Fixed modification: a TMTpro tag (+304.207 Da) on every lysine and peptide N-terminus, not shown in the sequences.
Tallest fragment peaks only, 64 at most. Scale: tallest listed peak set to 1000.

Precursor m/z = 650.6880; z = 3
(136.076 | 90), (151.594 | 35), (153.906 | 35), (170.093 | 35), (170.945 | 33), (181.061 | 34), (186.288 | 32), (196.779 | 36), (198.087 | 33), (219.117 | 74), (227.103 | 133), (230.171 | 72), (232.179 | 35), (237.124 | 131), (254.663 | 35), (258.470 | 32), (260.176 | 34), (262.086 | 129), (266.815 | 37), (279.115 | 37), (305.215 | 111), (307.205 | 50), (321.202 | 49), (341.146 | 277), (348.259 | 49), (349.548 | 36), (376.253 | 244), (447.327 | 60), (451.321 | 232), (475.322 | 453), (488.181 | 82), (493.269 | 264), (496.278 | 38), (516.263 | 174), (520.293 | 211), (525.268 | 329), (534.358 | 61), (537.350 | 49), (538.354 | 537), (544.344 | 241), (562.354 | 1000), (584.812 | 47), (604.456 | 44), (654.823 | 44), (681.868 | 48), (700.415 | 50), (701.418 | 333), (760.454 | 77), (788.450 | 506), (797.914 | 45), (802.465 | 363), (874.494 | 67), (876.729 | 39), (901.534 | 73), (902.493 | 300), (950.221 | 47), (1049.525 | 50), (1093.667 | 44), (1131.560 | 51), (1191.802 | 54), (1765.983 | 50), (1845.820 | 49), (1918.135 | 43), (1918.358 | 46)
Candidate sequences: {"AVSPENM[Oxidation]VTYSK": 0.99}
Calculated monoisotopic mass: 1949.0425 Da | Cleavages seen: 10 of 11 | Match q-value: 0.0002 | Taxon: Mus musculus | Precursor neutral mass: 1949.042 Da | Order taken from the database: P4-E5
Ion assignments: 562.354: b3+; 538.354: y2+; 788.450: b5+; 475.322: b2+; 802.465: y4+; 701.418: y3+; 902.493: b6+; 341.146: internal PEN; 376.253: b1+; 544.344: b3-H2O+; 451.321: y1+; 227.103: internal PE; 262.086: internal NM[Oxidation]; 305.215: intact tag; 136.076: imm. Y; 488.181: internal PENM[Oxidation]; 760.454: a5+; 901.534: y5+; 874.494: a6+; 534.358: a3+; 447.327: a2+; 1049.525: b7+; 348.259: a1+

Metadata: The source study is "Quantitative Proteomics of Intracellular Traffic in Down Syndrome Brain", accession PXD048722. The specimen is from Mus musculus. Sample details: strain: Ts65Dn x B6C3F1 offspring; material: cerebral cortex synaptic fraction; extract: Triton-insoluble synaptic fraction. The proteins had been digested by trypsin. Measurements were performed with Orbitrap Fusion as the instrument.